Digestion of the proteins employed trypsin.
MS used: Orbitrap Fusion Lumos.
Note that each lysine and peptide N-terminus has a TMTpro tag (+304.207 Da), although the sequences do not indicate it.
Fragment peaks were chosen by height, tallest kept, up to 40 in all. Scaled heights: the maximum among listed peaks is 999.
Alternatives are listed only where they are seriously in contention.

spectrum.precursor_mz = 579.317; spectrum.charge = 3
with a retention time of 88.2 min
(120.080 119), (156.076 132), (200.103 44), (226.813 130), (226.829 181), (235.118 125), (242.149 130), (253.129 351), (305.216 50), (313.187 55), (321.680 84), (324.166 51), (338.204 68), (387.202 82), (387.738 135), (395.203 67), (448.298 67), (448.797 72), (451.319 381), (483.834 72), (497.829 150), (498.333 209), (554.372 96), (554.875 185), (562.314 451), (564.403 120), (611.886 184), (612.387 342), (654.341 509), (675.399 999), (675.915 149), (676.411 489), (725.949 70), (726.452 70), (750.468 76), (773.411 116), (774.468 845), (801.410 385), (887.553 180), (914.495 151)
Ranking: {"SFDFILNTVAAPH": "near certain, 99%"}
Mods: only the fixed ones
Theoretical neutral mass: 1734.9266 Da
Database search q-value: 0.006
Neutral mass: 1734.929 Da
Termini: one end was not made by the enzyme
Fragment annotation: 120.080 imm. F, 156.076 y1, 235.118 y2-H2O, 242.149 VAA internal, 253.129 y2, 305.216 whole tag, 324.166 y3, 395.203 y4, 654.341 b3, 773.411 a4, 801.410 b4, 914.495 b5